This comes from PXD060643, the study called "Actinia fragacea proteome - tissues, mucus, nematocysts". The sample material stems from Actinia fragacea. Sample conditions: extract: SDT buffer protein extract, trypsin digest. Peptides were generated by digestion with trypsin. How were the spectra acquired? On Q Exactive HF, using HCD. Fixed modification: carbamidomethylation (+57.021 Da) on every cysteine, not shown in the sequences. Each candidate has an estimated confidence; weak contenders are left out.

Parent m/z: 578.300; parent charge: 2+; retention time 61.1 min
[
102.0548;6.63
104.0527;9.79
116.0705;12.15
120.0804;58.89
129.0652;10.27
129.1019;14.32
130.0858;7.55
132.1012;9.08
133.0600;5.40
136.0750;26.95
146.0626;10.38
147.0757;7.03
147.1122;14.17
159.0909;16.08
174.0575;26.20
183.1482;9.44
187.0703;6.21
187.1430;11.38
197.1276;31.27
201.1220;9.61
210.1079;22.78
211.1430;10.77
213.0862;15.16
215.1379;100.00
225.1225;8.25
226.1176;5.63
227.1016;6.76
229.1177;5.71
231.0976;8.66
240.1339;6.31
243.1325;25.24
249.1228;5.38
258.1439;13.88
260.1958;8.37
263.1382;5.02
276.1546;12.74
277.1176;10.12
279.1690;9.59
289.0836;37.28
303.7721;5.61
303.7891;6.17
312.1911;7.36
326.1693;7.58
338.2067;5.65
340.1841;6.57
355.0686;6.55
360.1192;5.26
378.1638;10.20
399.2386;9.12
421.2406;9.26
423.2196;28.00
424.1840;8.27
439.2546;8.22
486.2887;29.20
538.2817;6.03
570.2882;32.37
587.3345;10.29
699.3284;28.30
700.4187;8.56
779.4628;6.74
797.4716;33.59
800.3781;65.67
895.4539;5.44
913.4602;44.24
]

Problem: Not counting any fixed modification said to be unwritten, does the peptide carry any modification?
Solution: No, there is none to report.

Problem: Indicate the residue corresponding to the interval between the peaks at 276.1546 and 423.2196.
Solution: With a residue mass of 147.0684, phenylalanine (F) matches the gap of 147.0650.

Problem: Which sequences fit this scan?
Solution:
#1 EILTEFFEK | 99%

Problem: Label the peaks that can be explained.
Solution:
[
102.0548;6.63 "a1"
104.0527;9.79 "?"
116.0705;12.15 "?"
120.0804;58.89 "Imm-F"
129.0652;10.27 "?"
129.1019;14.32 "y1-H2O"
130.0858;7.55 "y1-NH3"
132.1012;9.08 "?"
133.0600;5.40 "?"
136.0750;26.95 "?"
146.0626;10.38 "?"
147.0757;7.03 "?"
147.1122;14.17 "y1"
159.0909;16.08 "?"
174.0575;26.20 "?"
183.1482;9.44 "?"
187.0703;6.21 "?"
187.1430;11.38 "?"
197.1276;31.27 "?"
201.1220;9.61 "?"
210.1079;22.78 "?"
211.1430;10.77 "?"
213.0862;15.16 "internal TE-H2O"
215.1379;100.00 "a2"
225.1225;8.25 "b2-H2O"
226.1176;5.63 "?"
227.1016;6.76 "?"
229.1177;5.71 "?"
231.0976;8.66 "internal TE"
240.1339;6.31 "?"
243.1325;25.24 "b2"
249.1228;5.38 "internal EF-CO"
258.1439;13.88 "y2-H2O"
260.1958;8.37 "?"
263.1382;5.02 "?"
276.1546;12.74 "y2"
277.1176;10.12 "internal EF"
279.1690;9.59 "?"
289.0836;37.28 "?"
303.7721;5.61 "?"
303.7891;6.17 "?"
312.1911;7.36 "?"
326.1693;7.58 "?"
338.2067;5.65 "b3-H2O"
340.1841;6.57 "?"
355.0686;6.55 "?"
360.1192;5.26 "?"
378.1638;10.20 "internal TEF"
399.2386;9.12 "?"
421.2406;9.26 "?"
423.2196;28.00 "y3"
424.1840;8.27 "internal EFF"
439.2546;8.22 "b4-H2O"
486.2887;29.20 "?"
538.2817;6.03 "?"
570.2882;32.37 "y4"
587.3345;10.29 "?"
699.3284;28.30 "y5"
700.4187;8.56 "?"
779.4628;6.74 "?"
797.4716;33.59 "?"
800.3781;65.67 "y6"
895.4539;5.44 "y7-H2O"
913.4602;44.24 "y7"
]

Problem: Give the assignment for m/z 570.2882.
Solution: Peak at m/z 570.2882, assigned y4: the last 4 residues (FFEK), charge 1+.

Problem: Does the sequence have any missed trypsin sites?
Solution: None.

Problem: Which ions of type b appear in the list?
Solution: b2.